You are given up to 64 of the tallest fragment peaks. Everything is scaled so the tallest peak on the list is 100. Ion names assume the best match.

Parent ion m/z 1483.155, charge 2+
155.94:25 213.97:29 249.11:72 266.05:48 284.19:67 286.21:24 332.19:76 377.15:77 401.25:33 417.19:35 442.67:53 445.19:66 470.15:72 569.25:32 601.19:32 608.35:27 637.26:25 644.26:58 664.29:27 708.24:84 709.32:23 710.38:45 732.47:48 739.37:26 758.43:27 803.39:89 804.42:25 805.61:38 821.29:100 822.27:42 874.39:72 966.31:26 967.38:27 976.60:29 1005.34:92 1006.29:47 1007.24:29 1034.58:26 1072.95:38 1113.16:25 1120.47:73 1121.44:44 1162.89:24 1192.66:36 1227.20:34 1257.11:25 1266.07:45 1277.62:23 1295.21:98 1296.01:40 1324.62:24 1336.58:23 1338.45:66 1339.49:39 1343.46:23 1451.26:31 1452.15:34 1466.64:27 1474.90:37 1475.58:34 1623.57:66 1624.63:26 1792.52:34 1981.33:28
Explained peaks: 249.11 is b2, 266.05 is y2-H2O, 284.19 is y2, 377.15 is b3, 470.15 is y4, 569.25 is y5, 637.26 is b5, 708.24 is b6, 709.32 is b6 iso1, 732.47 is y6, 803.39 is y7, 821.29 is b7, 822.27 is b7 iso1, 874.39 is y8, 966.31 is b8-H2O, 967.38 is b8-NH3, 1005.34 is y9, 1006.29 is y9 iso1, 1072.95 is y19 2+, 1120.47 is y10, 1121.44 is y10 iso1, 1295.21 is y23 2+, 1324.62 is b11-H2O, 1338.45 is y12, 1339.49 is y12 iso1, 1623.57 is y15, 1624.63 is y15 iso1
Interpretation: TM[Oxidation]QPYAIYNEDGLDFADMAAYVADHK - 99%
Modified residues: oxidation on M2
Theoretical neutral mass: 2964.2946 Da
Explained intensity: 55%
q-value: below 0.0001
Protein: Glutamate dehydrogenase (gluD, D6GU59)
Location: 249-274
Measured neutral mass: 2964.295 Da
Order not shown by the fragments: T1-M2, P4-Y5, Y8-D11, G12-D14, F15-A16, A23-D24, H25-K26

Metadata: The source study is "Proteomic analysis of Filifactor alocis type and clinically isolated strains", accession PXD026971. Origin (species): Filifactor alocis. The sample: material: cells; medium: fastidious anaerobe agar; time: 3 days; extract: tryptic digest (PreOmics iST). The digest was prepared with trypsin. Instrument = Orbitrap Fusion; fragmentation = HCD. Expect fragment mass errors of up to 0.5 m/z.